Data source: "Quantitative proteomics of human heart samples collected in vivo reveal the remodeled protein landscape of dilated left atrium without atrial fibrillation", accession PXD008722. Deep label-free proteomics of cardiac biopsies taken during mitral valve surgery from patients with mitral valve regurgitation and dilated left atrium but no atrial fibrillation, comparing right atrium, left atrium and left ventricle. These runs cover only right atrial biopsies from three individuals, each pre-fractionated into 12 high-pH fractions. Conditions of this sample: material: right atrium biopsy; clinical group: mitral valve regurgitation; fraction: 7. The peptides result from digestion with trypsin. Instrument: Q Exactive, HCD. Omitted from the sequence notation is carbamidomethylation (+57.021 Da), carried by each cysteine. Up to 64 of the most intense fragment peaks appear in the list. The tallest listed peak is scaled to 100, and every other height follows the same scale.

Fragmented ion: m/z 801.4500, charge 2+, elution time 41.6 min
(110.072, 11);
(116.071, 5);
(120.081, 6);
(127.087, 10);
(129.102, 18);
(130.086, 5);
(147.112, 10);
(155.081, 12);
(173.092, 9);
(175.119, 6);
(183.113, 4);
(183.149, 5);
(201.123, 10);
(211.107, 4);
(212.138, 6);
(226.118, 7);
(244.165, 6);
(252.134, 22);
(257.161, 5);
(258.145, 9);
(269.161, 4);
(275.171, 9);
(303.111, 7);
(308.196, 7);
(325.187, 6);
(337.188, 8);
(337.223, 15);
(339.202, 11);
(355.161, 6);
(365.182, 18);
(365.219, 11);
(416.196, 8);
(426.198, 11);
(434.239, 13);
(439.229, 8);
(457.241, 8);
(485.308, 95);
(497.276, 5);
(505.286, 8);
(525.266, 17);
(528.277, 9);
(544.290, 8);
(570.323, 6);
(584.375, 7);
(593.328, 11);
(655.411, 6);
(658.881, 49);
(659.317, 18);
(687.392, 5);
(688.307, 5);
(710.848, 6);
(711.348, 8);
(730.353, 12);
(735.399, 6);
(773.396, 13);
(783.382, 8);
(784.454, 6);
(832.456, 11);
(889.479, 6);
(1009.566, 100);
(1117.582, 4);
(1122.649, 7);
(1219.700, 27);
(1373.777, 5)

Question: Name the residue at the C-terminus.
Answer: K, lysine.

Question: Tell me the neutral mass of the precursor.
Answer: In daltons, 1600.885, from (m/z − 1.00728) × 2.

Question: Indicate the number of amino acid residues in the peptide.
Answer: It has 15 residues.

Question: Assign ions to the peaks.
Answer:
147.112: y1
275.171: y2
485.308: y4
584.375: y5
655.411: y6
784.454: y7
1009.566: y9
505.286: y9 2+
1122.649: y10
1219.700: y11
658.881: y12 2+
1373.777: y13
687.392: y13 2+
593.328: b6
1117.582: b11
129.102: y1-H2O
130.086: y1-NH3
257.161: y2-H2O
211.107: b2-H2O
365.182: b4-H2O
201.123: a2
258.145: a3
127.087: internal-GP-CO
155.081: internal-GP
226.118: internal-PQ
252.134: internal-GPP
308.196: internal-PPL
339.202: internal-LPQ
355.161: internal-PQE
365.219: internal-GPPL
426.198: internal-PQEA
525.266: internal-PQEAV

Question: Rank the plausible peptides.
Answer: EVGPPLPQEAVPLQK [secure]

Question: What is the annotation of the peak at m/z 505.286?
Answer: It is y9 2+ at m/z 505.286: the last 9 residues (PQEAVPLQK), charge 2+.